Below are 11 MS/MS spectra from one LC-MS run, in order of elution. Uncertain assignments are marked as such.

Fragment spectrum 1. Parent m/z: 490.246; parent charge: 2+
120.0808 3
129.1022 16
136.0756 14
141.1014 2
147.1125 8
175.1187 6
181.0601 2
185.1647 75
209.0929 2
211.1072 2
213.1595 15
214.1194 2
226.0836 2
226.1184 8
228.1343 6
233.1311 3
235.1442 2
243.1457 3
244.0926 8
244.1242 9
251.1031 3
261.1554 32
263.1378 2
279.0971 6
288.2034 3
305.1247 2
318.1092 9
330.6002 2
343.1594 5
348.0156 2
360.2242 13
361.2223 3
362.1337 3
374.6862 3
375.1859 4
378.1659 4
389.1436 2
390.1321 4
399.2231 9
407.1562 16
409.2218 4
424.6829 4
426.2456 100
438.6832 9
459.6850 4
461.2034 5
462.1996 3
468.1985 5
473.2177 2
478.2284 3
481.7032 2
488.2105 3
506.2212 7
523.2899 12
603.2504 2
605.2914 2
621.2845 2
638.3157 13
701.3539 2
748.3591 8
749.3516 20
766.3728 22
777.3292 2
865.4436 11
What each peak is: 136.0756 imm. Y, 175.1187 y1, 214.1194 b2, 288.2034 y2, 343.1594 b3, 374.6862 y6-H2O 2+, 478.2284 a4, 488.2105 b4-H2O, 506.2212 b4, 603.2504 b5-H2O, 748.3591 y6-H2O, 749.3516 y6-NH3, 766.3728 y6, 865.4436 y7
Interpretation: NVEYDALR
Probability correct: 75%

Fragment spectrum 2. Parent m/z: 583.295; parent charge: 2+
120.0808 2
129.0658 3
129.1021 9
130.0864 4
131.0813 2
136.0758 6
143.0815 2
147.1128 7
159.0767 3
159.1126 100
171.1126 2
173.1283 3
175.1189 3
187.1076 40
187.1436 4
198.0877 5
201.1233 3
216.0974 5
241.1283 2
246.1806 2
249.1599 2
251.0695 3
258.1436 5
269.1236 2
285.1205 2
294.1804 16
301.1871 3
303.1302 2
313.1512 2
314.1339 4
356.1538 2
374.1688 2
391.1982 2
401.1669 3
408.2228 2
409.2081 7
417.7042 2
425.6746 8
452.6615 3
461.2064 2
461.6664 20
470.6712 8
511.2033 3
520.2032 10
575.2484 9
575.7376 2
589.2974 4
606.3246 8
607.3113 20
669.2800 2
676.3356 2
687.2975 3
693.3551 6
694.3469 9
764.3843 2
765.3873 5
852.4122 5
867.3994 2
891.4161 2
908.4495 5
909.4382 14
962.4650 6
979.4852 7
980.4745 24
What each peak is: 120.0808 imm. F, 129.0658 AG internal, 129.1021 y1-H2O, 130.0864 y1-NH3, 131.0813 SA-CO internal, 147.1128 y1, 159.0767 SA internal, 159.1126 a2, 171.1126 VA internal, 187.1076 b2, 198.0877 TN-H2O internal, 216.0974 TN internal, 258.1436 b3, 294.1804 y2, 303.1302 GSAS internal, 313.1512 PTN internal, 391.1982 y3-NH3, 408.2228 y3, 417.7042 y8-NH3 2+, 589.2974 y5-NH3, 606.3246 y5, 676.3356 y6-NH3, 693.3551 y6, 764.3843 y7, 891.4161 y9-NH3, 908.4495 y9, 962.4650 y10-NH3, 979.4852 y10
Interpretation: SVAGSASPTNFK
Probability correct: 98%
Modified residues: none; Monoisotopic mass: 1164.5775 Da; Matched intensity: 55%; Bond coverage: 8 of 11; Order not fixed by the main ion series: S1-V2, G4-S5, P8-T9

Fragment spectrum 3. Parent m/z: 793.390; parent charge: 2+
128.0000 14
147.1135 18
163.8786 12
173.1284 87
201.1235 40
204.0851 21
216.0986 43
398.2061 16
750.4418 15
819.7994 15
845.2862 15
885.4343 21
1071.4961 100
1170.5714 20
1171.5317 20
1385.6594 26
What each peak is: 147.1135 y1, 173.1284 a2, 201.1235 b2, 216.0986 TN internal, 398.2061 b4-H2O, 885.4343 y8, 1071.4961 y10, 1170.5714 y11, 1385.6594 y13
Interpretation: TVTNVGESNSSYTVK
Probability correct: 90%
Modified residues: none; Monoisotopic mass: 1584.7631 Da; Matched intensity: 77%; Bond coverage: 5 of 14; Order not fixed by the main ion series: T1-V2, T3-N4, G6-E7, S8-V14

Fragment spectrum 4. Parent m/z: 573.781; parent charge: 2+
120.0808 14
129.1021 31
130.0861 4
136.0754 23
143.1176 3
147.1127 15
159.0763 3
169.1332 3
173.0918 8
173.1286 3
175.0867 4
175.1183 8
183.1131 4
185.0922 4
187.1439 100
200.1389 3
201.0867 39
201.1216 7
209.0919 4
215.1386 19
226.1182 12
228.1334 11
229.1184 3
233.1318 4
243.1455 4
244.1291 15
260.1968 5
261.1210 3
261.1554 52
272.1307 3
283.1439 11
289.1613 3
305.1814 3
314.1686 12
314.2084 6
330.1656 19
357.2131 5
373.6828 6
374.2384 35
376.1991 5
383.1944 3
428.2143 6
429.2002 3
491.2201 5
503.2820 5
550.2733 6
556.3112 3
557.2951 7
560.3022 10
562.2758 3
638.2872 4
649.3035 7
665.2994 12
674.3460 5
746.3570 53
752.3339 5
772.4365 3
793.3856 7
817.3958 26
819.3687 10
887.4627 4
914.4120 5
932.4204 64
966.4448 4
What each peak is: 175.1183 y1, 185.0922 PS internal, 187.1439 a2, 201.1216 ID-CO internal, 215.1386 b2, 229.1184 ID internal, 289.1613 y3, 330.1656 b3, 373.6828 y7 2+, 383.1944 b4-H2O, 562.2758 y5, 649.3035 y6, 746.3570 y7, 817.3958 y8, 914.4120 y9-H2O, 932.4204 y9
Interpretation: TIDAPSSWGGR
Probability correct: 95%
Modified residues: none; Monoisotopic mass: 1145.5465 Da; Matched intensity: 42%; Bond coverage: 7 of 10; Order not fixed by the main ion series: T1-I2, S7-W8

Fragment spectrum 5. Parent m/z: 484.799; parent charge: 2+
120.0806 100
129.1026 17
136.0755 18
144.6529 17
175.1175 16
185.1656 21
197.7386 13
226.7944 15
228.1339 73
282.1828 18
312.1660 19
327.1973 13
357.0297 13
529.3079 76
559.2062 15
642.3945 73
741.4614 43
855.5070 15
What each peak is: 129.1026 y1-H2O, 228.1339 b2, 327.1973 b3, 529.3079 y4, 642.3945 y5, 741.4614 y6, 855.5070 y7
Interpretation: LNVLERPK
Probability correct: 85%
Modified residues: none; Monoisotopic mass: 967.5815 Da; Matched intensity: 54%; Bond coverage: 4 of 7; Order not fixed by the main ion series: E5-K8

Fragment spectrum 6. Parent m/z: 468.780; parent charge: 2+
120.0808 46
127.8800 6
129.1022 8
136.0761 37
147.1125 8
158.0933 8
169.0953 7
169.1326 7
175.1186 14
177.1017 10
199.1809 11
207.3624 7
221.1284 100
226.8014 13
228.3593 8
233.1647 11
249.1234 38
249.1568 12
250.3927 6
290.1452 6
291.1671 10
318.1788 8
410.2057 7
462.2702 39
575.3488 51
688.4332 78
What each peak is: 120.0808 imm. F, 158.0933 y1-NH3, 175.1186 y1, 221.1284 a2, 249.1234 b2, 462.2702 y4, 575.3488 y5, 688.4332 y6
Interpretation: TFIISLSR
Probability correct: 80%

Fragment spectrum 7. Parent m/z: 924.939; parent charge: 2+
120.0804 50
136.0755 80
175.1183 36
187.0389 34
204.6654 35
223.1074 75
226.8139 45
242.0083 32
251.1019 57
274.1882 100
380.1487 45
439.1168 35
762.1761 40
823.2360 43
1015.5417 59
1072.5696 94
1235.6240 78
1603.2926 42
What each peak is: 136.0755 imm. Y, 175.1183 y1, 223.1074 a2, 251.1019 b2, 274.1882 y2, 380.1487 b3, 1015.5417 y9, 1072.5696 y10, 1235.6240 y11
Interpretation: SYEAYYGPLDTSLDVR
Probability correct: 90%
Modified residues: none; Monoisotopic mass: 1847.8578 Da; Matched intensity: 64%; Bond coverage: 7 of 15; Order not fixed by the main ion series: S1-Y2, A4-Y5, P8-D14

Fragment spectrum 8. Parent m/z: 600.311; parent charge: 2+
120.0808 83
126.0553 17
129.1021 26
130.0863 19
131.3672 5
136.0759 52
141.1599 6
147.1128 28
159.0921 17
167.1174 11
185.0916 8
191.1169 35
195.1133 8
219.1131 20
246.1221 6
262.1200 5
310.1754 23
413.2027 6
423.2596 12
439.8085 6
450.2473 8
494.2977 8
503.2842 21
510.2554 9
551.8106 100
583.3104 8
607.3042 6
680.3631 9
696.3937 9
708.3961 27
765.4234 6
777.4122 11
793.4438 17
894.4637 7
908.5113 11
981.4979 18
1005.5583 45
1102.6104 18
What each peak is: 120.0808 imm. F, 129.1021 y1-H2O, 130.0863 y1-NH3, 136.0759 imm. Y, 147.1128 y1, 159.0921 imm. W, 191.1169 a2, 219.1131 b2, 423.2596 y3, 708.3961 y6, 894.4637 y7, 981.4979 y8
Interpretation: FASWGIDYLK
Probability correct: 85%
Modified residues: none; Monoisotopic mass: 1198.6023 Da; Matched intensity: 47%; Bond coverage: 5 of 9; Order not fixed by the main ion series: F1-A2, G5-D7, Y8-L9

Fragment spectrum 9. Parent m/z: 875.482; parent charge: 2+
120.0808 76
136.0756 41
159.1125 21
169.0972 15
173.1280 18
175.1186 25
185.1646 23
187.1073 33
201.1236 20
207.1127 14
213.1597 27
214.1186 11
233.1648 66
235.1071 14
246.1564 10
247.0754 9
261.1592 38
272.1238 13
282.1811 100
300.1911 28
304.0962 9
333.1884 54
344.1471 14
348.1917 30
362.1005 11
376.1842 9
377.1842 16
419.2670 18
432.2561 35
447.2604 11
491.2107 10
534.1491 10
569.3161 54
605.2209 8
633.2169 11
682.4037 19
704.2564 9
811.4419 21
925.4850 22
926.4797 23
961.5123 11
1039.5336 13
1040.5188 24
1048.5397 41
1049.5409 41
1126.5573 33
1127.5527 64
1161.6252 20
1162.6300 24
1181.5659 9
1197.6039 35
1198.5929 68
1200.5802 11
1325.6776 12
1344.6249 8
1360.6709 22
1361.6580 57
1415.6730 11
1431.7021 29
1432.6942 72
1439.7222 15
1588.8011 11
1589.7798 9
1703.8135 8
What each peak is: 120.0808 imm. F, 136.0756 imm. Y, 175.1186 y1, 185.1646 a2, 213.1597 b2, 961.5123 y8, 1048.5397 y9, 1049.5409 y9 13C, 1161.6252 y10, 1162.6300 y10 13C
Interpretation: VIVNYISSPEVNFLR
Probability correct: 80%
Looks chimeric with: VSLFIDDMDGVAYASNNEIHVSAR [z=3] - 187.1073 b2, 246.1564 y2, 300.1911 b3, 333.1884 y3, 432.2561 y4, 447.2604 b4, 569.3161 y5, 682.4037 y6, 811.4419 y7, 925.4850 y8, 1039.5336 y9, 1126.5573 y10, 1197.6039 y11, 1431.7021 y13

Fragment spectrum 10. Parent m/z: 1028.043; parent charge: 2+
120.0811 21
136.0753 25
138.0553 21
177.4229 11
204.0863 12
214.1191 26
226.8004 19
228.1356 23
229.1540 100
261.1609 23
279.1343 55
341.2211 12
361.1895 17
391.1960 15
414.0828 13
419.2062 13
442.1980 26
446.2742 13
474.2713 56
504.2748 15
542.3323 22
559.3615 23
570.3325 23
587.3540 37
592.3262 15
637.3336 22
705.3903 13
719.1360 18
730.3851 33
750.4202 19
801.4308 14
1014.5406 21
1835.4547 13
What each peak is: no assignments
Interpretation: unknown

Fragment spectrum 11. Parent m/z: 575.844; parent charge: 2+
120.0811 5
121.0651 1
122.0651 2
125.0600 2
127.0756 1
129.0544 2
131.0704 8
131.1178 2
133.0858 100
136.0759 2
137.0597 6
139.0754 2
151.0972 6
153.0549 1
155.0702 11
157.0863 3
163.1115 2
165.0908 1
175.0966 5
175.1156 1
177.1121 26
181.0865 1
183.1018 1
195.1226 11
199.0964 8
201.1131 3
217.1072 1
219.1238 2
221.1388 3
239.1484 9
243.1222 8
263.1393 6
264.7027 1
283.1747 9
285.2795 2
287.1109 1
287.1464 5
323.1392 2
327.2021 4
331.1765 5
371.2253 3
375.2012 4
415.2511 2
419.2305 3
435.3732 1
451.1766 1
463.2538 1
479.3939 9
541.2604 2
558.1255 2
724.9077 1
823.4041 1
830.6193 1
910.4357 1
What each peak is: no assignments
Interpretation: unidentified

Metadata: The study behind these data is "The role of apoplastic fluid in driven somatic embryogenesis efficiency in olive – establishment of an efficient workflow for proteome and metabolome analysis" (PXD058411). The sample derives from Olea europaea subsp. europaea. Sample conditions: strain: cultivar Galega vulgar, embryogenic line; material: conditioned culture medium (secretome). Peptides were produced with trypsin as the protease. Mass spectrometer used: Orbitrap Exploris 240.